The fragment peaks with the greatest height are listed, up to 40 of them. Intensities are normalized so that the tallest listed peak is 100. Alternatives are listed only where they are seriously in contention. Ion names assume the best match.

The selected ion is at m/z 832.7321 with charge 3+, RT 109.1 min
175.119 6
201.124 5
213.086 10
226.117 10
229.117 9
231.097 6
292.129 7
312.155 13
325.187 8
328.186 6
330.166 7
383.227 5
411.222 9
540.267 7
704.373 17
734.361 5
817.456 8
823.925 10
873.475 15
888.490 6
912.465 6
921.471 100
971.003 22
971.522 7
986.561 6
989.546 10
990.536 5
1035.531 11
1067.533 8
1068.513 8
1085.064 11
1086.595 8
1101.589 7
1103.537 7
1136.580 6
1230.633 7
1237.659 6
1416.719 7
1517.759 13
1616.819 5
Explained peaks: y1 (175.12) | y6 (704.37) | y7 (817.46) | y8 (888.49) | y9 (989.55) | y10 (1086.60) | y19^2 (1067.53) | b3 (292.13) | y9-H2O (971.52)
Best hit: AGYAGEDC(cam)PKVDFPTAIGMVLER
Match confidence: probable
Modifications: carbamidomethylation on C8 | Elemental formula: C109H170N28O35S2 | Monoisotopic mass: 2495.1825 Da | Precursor mass error: -3.2 ppm | Explained intensity: 18% | Bond coverage: 8 of 22 | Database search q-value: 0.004 | Measured neutral mass: 2495.174 Da
Likely also present: ETVVEVPQVTWEDIGGLEDVKR (3+, m/z 833.43): b2 (231.10) | b3 (330.17) | y8 (873.48) | y9 (986.56) | y10 (1101.59) | y11 (1230.63) | y13 (1517.76) | y14 (1616.82)

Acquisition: Sample origin: Cricetulus griseus. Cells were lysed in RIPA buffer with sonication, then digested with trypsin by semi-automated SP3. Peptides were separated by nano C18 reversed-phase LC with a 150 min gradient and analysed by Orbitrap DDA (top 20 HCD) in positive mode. Sample details: strain: CHO-K1 (monoclonal antibody producing); material: cells; medium: SFM-II; treatment: temperature shift to 31 °C. Digestion of the proteins employed trypsin. Mass spectrometer Orbitrap Eclipse, fragmentation HCD.